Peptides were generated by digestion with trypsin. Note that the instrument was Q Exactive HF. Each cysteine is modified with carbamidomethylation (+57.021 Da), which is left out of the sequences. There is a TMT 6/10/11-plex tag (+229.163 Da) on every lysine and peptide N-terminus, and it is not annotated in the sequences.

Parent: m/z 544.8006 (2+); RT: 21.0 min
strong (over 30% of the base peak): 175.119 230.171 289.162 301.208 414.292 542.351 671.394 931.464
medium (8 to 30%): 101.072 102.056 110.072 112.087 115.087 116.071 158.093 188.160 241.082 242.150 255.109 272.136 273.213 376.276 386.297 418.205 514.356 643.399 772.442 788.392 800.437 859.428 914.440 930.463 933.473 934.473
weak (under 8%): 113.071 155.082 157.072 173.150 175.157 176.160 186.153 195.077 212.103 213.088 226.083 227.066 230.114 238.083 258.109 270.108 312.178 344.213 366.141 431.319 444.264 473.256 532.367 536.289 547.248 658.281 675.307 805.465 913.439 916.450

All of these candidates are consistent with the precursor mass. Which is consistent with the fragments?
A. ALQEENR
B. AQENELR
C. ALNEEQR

(A)

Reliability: firm, 99%
Matched peaks: 175.119 [y1 +R] | 289.162 [y2 +N] | 418.205 [y3 +E] | 547.248 [y4 +E] | 675.307 [y5 +Q] | 788.392 [y6 +L] | 301.208 [b1 +A] | 414.292 [b2 +L] | 542.351 [b3 +Q] | 671.394 [b4 +E] | 800.437 [b5 +E] | 158.093 [y1-NH3] | 272.136 [y2-NH3] | 658.281 [y5-NH3] | 273.213 [a1] | 386.297 [a2] | 514.356 [a3] | 643.399 [a4] | 772.442 [a5] | 536.289 [precursor-NH3++] | 230.114 [int(QE-CO)] | 242.150 [int(LQ)] | 258.109 [int(QE)] | 101.072 [Q immonium] | 102.056 [E immonium] | 112.087 [R-NH3 immonium] | 230.171 [tag ion]